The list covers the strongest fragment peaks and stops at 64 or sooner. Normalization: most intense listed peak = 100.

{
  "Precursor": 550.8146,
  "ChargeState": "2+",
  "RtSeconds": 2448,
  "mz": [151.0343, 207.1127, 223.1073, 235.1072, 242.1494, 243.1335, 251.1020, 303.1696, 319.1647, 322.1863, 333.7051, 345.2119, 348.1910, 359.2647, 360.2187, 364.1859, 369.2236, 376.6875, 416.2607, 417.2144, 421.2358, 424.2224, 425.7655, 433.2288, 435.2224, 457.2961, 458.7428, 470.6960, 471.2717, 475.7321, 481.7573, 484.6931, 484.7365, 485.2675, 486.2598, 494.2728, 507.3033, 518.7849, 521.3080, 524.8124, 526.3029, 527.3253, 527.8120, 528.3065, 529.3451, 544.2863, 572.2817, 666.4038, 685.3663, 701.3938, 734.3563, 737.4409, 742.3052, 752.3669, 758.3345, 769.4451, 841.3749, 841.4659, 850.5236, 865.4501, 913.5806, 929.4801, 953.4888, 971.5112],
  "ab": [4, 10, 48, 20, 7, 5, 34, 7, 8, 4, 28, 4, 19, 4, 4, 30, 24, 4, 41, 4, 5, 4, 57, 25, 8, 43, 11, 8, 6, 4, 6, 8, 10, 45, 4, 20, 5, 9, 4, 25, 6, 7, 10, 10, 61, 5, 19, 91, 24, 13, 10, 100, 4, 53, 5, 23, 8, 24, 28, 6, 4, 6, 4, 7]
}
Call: SYIAHLRQL
Assignment confidence: 75%
Runners-up: SYIAHLRQI (confidence 25%)
Identified fragments, assuming the first:
y6 737.4409
y5 666.4038
y4 529.3451
y7^2 425.7655
a2 223.1073
b8^2 485.2675
y3 416.2607
b2 251.1020
b3 364.1859
y7 850.5236
y5^2 333.7051
y6^2 369.2236
b6 685.3663
b7 841.4659
b5 572.2817
internal YIA 348.1910
b4 435.2224
y2-H2O 242.1494
y2-NH3 243.1335
b7^2 421.2358
a5 544.2863
internal IAH 322.1863
b4-H2O 417.2144

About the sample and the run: The sample analysed here came from Homo sapiens. The sample: extract: HLA ligand immunoaffinity purification; method: Orbitrap Fusion Lumos DDA. The peptides went into the measurement without being digested by a protease. Acquired with CID fragmentation.